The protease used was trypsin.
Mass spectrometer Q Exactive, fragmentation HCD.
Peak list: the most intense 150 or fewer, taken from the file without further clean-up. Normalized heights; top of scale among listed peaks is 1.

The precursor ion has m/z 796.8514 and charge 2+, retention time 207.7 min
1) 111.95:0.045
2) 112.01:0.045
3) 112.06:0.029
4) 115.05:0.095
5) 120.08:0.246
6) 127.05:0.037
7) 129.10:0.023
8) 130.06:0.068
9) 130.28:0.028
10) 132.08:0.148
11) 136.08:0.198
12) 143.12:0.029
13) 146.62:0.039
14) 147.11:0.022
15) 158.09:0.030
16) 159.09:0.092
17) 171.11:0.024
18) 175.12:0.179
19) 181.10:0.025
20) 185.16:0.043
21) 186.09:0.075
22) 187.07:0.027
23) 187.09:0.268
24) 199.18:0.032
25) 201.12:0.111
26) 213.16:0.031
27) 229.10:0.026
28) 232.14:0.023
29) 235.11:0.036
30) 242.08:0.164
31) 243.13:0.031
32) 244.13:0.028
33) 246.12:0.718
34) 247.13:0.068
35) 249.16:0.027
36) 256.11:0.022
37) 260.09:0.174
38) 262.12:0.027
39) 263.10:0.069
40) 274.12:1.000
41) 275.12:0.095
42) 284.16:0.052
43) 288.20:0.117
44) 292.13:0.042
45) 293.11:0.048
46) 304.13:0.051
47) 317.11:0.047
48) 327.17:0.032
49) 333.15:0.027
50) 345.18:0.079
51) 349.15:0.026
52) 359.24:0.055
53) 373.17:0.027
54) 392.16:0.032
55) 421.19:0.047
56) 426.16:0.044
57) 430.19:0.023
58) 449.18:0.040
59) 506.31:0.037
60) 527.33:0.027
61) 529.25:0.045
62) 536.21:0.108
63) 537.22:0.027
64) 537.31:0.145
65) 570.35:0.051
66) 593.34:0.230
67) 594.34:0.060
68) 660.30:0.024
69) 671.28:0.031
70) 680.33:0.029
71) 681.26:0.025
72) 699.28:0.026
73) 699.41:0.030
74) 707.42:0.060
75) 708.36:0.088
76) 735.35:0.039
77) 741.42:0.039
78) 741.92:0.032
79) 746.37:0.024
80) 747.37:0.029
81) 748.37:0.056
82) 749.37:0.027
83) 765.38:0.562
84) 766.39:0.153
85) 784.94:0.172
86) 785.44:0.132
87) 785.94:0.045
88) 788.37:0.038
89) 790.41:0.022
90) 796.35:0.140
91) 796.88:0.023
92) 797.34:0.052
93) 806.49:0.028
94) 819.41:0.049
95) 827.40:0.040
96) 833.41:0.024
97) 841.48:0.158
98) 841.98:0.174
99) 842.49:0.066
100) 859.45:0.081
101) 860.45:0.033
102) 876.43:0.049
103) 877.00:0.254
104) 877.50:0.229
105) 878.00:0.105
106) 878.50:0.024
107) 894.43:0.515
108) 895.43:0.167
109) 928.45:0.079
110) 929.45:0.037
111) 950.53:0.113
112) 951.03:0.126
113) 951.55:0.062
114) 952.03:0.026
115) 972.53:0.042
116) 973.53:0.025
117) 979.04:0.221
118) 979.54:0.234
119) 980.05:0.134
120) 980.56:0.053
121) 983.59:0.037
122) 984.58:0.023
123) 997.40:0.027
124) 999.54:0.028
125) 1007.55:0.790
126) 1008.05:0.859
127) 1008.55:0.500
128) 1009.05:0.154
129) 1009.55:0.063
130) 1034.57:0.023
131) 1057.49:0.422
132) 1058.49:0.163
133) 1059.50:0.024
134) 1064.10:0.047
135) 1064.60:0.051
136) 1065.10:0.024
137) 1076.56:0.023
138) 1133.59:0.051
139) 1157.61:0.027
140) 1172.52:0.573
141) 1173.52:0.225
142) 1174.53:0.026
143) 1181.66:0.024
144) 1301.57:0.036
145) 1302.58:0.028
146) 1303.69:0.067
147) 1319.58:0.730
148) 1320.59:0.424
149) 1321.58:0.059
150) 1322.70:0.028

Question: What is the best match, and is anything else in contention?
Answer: SWFDYEGDSFALR [very high, 99%]

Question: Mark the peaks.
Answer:
imm. F: 120.08
imm. Y: 136.08
y(1)-NH3: 158.09
imm. W: 159.09
y(1): 175.12
internal EG: 187.07
internal SF: 235.11
internal GDS-H2O: 242.08
a(2): 246.12
a(2) M+1: 247.13
b(2)-H2O: 256.11
internal GDS: 260.09
internal FD: 263.10
b(2): 274.12
b(2) M+1: 275.12
y(2): 288.20
internal YE: 293.11
y(3): 359.24
b(3): 421.19
internal FDY: 426.16
internal WFD: 449.18
y(4): 506.31
y(9) 2+: 529.25
b(4): 536.21
b(4) M+1: 537.22
y(5): 593.34
y(5) M+1: 594.34
y(11) 2+: 660.30
a(5): 671.28
b(5)-H2O: 681.26
b(5): 699.28
y(6): 708.36
y(7)-H2O: 747.37
y(7): 765.38
y(7) M+1: 766.39
y(8)-H2O: 876.43
y(8): 894.43
y(8) M+1: 895.43
y(9): 1057.49
y(9) M+1: 1058.49
y(9) M+2: 1059.50
y(10): 1172.52
y(10) M+1: 1173.52
y(10) M+2: 1174.53
y(11)-H2O: 1301.57
y(11)-H2O M+1: 1302.58
y(11): 1319.58
y(11) M+1: 1320.59
y(11) M+2: 1321.58

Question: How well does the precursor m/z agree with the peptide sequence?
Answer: The theoretical value, m/z 796.8544, yields a relative error of -3.8 ppm.

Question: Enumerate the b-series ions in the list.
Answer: b2, b3, b4 and b5.

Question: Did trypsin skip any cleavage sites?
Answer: Zero.